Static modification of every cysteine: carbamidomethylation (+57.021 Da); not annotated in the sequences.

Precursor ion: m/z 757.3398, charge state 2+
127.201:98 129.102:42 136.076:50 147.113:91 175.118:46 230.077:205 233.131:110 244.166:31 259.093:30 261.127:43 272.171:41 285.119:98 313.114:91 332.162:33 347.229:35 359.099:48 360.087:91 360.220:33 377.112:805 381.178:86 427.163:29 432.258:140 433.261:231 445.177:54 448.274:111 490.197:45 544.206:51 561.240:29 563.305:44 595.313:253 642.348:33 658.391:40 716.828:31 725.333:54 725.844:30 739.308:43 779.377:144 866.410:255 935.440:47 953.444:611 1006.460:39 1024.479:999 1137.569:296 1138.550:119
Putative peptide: DNM[Oxidation]IASSSEDTTVK (confidence 0.99)
Chemical formula: C59H100N16O28S; Precursor error: +2.4 ppm; Share of listed intensity explained: 73%; Backbone bonds with an ion: 10 of 13; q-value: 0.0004; From protein: Coronin (CORO6, A0A2B4SB25); Protein's organism: Stylophora pistillata; Termini: one end was not made by the enzyme
Annotated peaks: 1024.479 -> y10, 377.112 -> b3, 953.444 -> y9, 1137.569 -> y11, 866.410 -> y8, 230.077 -> b2, 779.377 -> y7, 448.274 -> y4, 233.131 -> M[Oxidation]I-CO internal, 313.114 -> b3-CH4SO, 360.087 -> b3-NH3, 147.113 -> y1, 544.206 -> b5-NH3, 359.099 -> b3-H2O, 935.440 -> y9-H2O, 490.197 -> b4, 563.305 -> y5, 261.127 -> M[Oxidation]I internal, 129.102 -> y1-H2O, 1006.460 -> y10-H2O, 347.229 -> y3, 332.162 -> M[Oxidation]IA internal

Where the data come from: The enzyme used for digestion was trypsin. For these spectra the fragmentation method was HCD.